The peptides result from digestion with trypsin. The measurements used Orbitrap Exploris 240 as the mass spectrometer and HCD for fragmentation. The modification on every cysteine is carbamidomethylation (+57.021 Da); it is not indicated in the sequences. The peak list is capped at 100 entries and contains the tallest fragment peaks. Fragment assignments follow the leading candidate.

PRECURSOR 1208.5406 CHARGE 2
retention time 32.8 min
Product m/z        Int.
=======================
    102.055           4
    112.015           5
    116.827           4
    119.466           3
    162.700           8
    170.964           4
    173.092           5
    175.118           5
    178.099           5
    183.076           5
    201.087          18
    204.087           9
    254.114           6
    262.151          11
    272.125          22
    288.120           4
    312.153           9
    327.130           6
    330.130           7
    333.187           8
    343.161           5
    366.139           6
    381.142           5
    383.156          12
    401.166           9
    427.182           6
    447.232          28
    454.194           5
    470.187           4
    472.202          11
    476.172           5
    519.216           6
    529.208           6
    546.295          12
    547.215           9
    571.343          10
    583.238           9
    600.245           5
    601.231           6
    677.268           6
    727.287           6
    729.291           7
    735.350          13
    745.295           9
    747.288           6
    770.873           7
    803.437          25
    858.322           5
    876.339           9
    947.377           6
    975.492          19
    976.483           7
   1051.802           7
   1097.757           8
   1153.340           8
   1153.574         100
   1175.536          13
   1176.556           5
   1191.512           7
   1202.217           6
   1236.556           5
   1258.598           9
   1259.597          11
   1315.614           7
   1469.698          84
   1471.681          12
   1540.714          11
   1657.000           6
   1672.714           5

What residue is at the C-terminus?
Arginine (R).

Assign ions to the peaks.
y1 +R (175.118), y2 +S (262.151), y3 +A (333.187), y4 +N (447.232), y5 +V (546.295), y8 +GSL (803.437), y10 +GD (975.492), y13 +PGE (1258.598), y14 +G (1315.614), y16 +PG (1469.698), y16^2+ (735.350), y17 +A (1540.714), y17^2+ (770.873), b2 +EA (201.087), b3 +A (272.125), b4 +E (401.166), b5 +A (472.202), b8 +ESG (745.295), b9 +M (876.339), b10 +A (947.377), b2-H2O (183.076), b3-H2O (254.114), b4-H2O (383.156), b5-H2O (454.194), b6-H2O (583.238), b8-H2O (727.287), b9-H2O (858.322), a1 (102.055), a2 (173.092), AES internal (288.120), EAE internal (330.130), AAEA internal (343.161), y13 13C (1259.597)

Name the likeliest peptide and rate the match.
EAAEAESGMAPGGPGEGDGSLVNASR (very strong, 99%)

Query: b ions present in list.
b2, b3, b4, b5, b8, b9 and b10.

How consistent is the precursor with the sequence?
The error is +2.4 ppm, given a calculated m/z of 1208.5377.

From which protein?
Isoform 2 of ATP-dependent RNA helicase DHX30 (DHX30, Q7L2E3-2), residues 47 to 72.

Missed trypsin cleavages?
No missed sites.